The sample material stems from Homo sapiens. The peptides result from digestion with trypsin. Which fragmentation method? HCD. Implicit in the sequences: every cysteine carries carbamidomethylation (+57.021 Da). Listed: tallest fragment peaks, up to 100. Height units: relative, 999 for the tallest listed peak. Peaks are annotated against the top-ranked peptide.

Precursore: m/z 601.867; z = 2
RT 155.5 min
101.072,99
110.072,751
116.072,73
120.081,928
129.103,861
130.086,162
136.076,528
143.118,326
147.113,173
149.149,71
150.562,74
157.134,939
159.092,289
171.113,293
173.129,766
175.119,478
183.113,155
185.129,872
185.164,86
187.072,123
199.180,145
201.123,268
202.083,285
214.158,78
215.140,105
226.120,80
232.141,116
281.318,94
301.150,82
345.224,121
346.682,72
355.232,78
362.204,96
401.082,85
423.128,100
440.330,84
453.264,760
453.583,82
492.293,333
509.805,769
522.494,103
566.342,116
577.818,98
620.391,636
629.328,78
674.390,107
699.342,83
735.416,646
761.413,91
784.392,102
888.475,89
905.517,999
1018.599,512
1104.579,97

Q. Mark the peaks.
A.
- y1 +R, 175.119
- y2 +G, 232.141
- y3 +L, 345.224
- y4 +F, 492.293
- y5 +K, 620.391
- y6 +D, 735.416
- y8 +GL, 905.517
- y8²⁺, 453.264
- y9 +L, 1018.599
- y9²⁺, 509.805
- y10²⁺ +L, 566.342
- b2 +AL, 185.129
- b4 +LG, 355.232
- a2, 157.134
- internal LG-CO, 143.118
- internal LG, 171.113
- immonium F, 120.081

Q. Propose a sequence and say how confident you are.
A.
#1 ALLGLDKFLGR, probability 99%